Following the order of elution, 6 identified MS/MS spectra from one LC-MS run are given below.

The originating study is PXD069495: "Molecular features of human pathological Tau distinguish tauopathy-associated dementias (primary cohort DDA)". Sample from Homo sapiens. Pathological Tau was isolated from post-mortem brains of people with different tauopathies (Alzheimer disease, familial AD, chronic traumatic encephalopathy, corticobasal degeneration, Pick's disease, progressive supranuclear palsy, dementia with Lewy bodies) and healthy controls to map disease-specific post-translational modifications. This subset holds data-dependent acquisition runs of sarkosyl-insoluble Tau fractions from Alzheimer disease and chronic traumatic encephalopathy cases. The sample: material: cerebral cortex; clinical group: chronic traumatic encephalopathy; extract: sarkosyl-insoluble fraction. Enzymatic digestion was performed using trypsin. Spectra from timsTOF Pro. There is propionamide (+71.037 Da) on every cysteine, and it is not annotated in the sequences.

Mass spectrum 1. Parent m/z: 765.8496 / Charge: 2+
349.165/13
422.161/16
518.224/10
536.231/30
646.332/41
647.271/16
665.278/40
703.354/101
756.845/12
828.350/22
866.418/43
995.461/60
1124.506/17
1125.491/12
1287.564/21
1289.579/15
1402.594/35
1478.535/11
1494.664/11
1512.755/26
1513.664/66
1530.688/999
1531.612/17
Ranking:
1. KDYEEYGPSICR (confidence 0.99)
Theoretical neutral mass: 1529.6820 Da
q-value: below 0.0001
From protein: Actin-related protein 3B (ACTR3B, Q9P1U1)
Marked peaks: y2 349.165; b4-H2O 518.224; b4 536.231; y5 646.332; b5-H2O 647.271; b5 665.278; y6 703.354; precursor-H2O++ 756.845; y7 866.418; y8 995.461; y9 1124.506; y10 1287.564; y11 1402.594; precursor 1530.688

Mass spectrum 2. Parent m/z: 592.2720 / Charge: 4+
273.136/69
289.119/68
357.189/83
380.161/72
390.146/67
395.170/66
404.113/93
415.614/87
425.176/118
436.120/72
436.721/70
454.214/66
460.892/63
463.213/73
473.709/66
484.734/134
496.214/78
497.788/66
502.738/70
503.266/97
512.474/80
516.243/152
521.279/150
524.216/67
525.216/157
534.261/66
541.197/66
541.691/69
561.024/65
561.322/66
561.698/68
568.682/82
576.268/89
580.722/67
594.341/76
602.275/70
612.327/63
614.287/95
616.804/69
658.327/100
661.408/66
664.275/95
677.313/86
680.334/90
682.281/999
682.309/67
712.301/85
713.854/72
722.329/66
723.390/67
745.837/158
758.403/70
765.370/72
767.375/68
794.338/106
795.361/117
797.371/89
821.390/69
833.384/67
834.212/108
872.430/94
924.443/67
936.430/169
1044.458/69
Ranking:
1. ASEHAADIQM[+15.9949]VNFDYHQM[+15.9949]VK (confidence 0.90)
Theoretical neutral mass: 2365.0467 Da
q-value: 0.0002
From protein: Synaptojanin-1 (SYNJ1, O43426)
Marked peaks: b4 425.176; b5 496.214; y4-H2O 503.266; y4 521.279; b11-H2O++ 576.268; y5 658.327; b7-H2O 664.275; b7 682.281; y11++ 722.329; b8 795.361; y6 821.390; y7-CH4SO 872.430; y7 936.430

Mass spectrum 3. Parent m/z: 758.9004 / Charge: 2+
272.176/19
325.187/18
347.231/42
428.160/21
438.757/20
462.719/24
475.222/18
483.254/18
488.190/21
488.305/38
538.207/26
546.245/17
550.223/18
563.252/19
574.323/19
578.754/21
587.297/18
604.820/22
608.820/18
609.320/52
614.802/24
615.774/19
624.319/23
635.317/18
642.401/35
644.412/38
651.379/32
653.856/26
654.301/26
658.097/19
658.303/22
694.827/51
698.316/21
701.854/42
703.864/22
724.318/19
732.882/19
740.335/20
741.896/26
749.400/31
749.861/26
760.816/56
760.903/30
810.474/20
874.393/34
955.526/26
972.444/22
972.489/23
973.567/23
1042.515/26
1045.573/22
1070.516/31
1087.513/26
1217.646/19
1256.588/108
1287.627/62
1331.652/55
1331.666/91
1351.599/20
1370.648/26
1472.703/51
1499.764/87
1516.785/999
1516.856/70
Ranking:
1. KTVTDFCYLLDK (confidence 0.90)
Theoretical neutral mass: 1515.7643 Da
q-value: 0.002
From protein: Protein SCAI (SCAI, Q8N9R8)
Marked peaks: y4 488.305; y10-H2O++ 635.317; y5 651.379; y7 972.489; y8 1087.513; y10 1287.627; b11 1370.648

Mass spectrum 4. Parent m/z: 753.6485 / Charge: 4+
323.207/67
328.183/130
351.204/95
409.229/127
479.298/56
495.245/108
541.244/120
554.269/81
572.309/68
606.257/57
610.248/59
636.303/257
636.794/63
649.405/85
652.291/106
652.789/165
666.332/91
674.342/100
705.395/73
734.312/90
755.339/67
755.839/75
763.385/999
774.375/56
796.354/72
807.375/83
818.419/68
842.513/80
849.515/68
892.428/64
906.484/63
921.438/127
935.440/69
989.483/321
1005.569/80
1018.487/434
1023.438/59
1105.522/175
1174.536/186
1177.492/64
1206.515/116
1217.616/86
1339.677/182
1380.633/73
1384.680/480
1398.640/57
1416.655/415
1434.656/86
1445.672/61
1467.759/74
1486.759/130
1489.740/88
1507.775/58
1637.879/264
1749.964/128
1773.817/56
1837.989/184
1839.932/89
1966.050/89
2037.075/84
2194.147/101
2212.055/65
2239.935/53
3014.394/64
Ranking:
1. DVLITQM[+15.9949]GTAQSIGLKPGPVPEPGAEPHR (confidence 0.90)
Theoretical neutral mass: 3010.5546 Da
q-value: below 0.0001
From protein: Protein bassoon (BSN, Q9UPA5)
Marked peaks: b3 328.183; int PGPV 351.204; y3 409.229; y9++ 495.245; y6 666.332; y7 763.385; y8 892.428; y9 989.483; y13 1339.677; y14 1467.759; y16 1637.879; y18 1837.989; y19 1966.050; y20 2037.075

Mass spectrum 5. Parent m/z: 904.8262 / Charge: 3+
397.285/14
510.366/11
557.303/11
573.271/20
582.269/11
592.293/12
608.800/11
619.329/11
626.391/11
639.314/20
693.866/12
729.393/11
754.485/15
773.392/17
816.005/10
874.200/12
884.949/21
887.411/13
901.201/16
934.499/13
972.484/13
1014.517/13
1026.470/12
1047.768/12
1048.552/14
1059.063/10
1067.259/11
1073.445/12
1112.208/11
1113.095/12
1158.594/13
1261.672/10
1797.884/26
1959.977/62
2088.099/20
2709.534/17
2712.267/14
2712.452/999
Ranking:
1. VLALLDKPPFLTQLHSCFQTVDR (confidence 0.90)
Theoretical neutral mass: 2711.4469 Da
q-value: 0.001
From protein: Protein kinase C alpha type (PRKCA, P17252)
Marked peaks: b4 397.285; b5 510.366; y9++ 582.269; y8 1026.470; y19++ 1158.594; y16 1959.977; precursor 2712.452

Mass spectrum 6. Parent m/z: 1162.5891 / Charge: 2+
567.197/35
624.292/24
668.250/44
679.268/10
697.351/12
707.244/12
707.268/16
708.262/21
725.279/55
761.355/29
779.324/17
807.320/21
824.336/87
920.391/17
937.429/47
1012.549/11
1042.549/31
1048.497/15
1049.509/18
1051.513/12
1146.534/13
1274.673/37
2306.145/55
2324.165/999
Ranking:
1. [-17.0265]-QEPDNTGVLLLLSSIHFQCR (confidence 0.99)
Theoretical neutral mass: 2323.1631 Da
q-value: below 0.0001
From protein: UDP-N-acetylglucosamine--peptide N-acetylglucosaminyltransferase 110 kDa subunit (OGT, O15294)
Marked peaks: b5 567.197; y4 624.292; b6 668.250; b7-H2O 707.268; b7 725.279; y5 761.355; b8-NH3 807.320; b8 824.336; b9-NH3 920.391; b9 937.429; y18++ 1042.549; y8 1048.497; y8 13C 1049.509; y10 1274.673; precursor 2324.165